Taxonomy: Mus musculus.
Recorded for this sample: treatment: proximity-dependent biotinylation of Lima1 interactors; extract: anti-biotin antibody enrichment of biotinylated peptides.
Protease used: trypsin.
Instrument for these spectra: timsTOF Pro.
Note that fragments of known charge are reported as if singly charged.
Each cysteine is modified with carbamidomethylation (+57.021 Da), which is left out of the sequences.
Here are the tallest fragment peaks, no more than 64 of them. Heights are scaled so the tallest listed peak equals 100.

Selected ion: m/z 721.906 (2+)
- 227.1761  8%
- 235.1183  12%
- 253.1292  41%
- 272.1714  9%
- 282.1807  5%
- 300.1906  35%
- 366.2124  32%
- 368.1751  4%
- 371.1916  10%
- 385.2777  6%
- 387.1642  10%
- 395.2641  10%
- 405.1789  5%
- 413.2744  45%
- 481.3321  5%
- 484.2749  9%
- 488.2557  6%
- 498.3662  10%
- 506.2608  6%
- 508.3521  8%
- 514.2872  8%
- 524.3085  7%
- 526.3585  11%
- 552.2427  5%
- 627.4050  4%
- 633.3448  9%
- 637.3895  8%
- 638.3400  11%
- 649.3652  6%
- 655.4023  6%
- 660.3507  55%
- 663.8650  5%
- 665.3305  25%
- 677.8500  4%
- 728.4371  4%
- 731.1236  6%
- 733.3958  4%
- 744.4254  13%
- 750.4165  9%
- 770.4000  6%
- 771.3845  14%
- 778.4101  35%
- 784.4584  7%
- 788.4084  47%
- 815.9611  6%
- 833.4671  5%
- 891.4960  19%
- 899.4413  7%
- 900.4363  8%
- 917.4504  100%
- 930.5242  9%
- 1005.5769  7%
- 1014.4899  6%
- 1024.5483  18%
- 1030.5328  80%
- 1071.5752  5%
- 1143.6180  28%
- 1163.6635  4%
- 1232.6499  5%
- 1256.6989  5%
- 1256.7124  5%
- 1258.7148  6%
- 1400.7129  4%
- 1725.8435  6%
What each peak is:
227.18: int. LL
235.12: y2-H2O
253.13: y2
282.18: b3-H2O
300.19: b3
366.21: y3
371.19: int. LEQ
385.28: a4
387.16: int. EQF-H2O
395.26: b4-H2O
405.18: int. EQF
413.27: b4
484.27: int. LLEQ
498.37: a5
508.35: b5-H2O
526.36: b5
552.24: int. EQFF
627.41: a6
637.39: b6-H2O
655.40: b6
660.35: y5
771.38: y6-NH3
788.41: y6
899.44: y7-H2O
917.45: y7
930.52: b8
1030.53: y8
1143.62: y9
1256.70: y10
Leading candidate: SVLLLEQFFLPH (99%)
Mods: none; Bonds covered: 9 of 11; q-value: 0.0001; Organism: Mus musculus; Order not shown by the fragments: S1-V2, P11-H12